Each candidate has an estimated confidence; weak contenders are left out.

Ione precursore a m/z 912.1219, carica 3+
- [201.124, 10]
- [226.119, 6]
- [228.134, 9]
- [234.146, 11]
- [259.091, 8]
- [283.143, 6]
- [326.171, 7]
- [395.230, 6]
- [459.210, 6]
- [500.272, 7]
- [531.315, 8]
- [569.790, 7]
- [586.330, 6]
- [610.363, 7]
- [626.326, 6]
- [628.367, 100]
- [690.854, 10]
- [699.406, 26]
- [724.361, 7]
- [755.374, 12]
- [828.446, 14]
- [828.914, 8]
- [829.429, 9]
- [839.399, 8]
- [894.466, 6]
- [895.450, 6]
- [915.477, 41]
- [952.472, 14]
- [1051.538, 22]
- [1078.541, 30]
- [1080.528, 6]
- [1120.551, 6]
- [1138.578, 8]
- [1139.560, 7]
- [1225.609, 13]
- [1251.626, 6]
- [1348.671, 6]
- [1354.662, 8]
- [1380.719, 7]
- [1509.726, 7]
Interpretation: SKHEEIDLVSLEEFYSEAPPSISK (confident)
Modified residues: none | Chemical formula: C122H188N28O43 | Calculated monoisotopic mass: 2733.3385 Da | Cleavages seen: 15 of 23 | Source protein: THO complex subunit 5 homolog (Thoc5, Q8BKT7) | Position in protein: 152-175 | Order not shown by the fragments: S1-I6, P20-I22, S23-K24
Ions assigned: {"int. SL": 201.12, "y2": 234.15, "int. EE": 259.09, "int. PPSI": 395.23, "int. SLEE": 459.21, "y5": 531.32, "b10++": 569.79, "y6-H2O": 610.36, "b11++": 626.33, "y6": 628.37, "b12++": 690.85, "y7": 699.41, "b6": 724.36, "b13++": 755.37, "y8": 828.45, "b14++": 828.91, "b7": 839.40, "y9": 915.48, "b8": 952.47, "b9": 1051.54, "y10": 1078.54, "b10-H2O": 1120.55, "b10": 1138.58, "y11": 1225.61, "y12": 1354.66, "b12": 1380.72, "b13": 1509.73}

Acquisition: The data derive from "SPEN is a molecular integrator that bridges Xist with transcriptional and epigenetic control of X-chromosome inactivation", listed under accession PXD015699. Sample source (organism): Mus musculus. Sample conditions: material: nuclear extract; extract: GFP-trap immunoprecipitate. Cleavage enzyme: trypsin. The spectra come from Q Exactive HF-X, and fragmentation was by HCD.